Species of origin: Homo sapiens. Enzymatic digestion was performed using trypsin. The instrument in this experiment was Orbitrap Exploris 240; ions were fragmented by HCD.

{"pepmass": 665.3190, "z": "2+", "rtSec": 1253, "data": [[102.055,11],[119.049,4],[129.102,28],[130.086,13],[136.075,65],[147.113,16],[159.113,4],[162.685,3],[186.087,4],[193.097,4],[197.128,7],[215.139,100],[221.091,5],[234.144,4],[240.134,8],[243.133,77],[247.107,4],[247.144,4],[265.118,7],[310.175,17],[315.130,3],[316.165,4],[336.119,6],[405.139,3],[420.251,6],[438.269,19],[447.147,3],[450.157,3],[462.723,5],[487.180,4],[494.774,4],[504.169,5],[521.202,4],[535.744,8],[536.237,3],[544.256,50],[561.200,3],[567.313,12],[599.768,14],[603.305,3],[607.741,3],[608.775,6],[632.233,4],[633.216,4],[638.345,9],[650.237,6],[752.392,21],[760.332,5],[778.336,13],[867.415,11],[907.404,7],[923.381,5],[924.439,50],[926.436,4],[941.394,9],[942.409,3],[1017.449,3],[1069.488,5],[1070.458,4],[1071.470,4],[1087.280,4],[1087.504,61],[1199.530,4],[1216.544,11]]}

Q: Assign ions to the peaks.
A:
147.113	y1
310.175	y2
438.269	y3
567.313	y4
638.345	y5
752.392	y6
867.415	y7
924.439	y8
462.723	y8++
1087.504	y9
544.256	y9++
1216.544	y10
608.775	y10++
243.133	b2
129.102	y1-H2O
130.086	y1-NH3
1069.488	y9-H2O
535.744	y9-NH3++
599.768	y10-H2O++
215.139	a2
186.087	internal-NA
193.097	internal-YG-CO
221.091	internal-YG
315.130	internal-NAE
336.119	internal-YGD
102.055	imm. E
136.075	imm. Y

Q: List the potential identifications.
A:
#1 LEYGDNAEKYK (almost certain)

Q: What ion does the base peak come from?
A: The ion at m/z 215.139 is a2, corresponding to the first 2 residues (LE), charge 1+, minus CO.

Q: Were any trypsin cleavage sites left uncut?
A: The missed-cleavage count is 1, with no cut after K9.

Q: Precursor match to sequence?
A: m/z (calc) = 665.3197; error = -1.1 ppm.

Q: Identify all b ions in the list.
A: b2.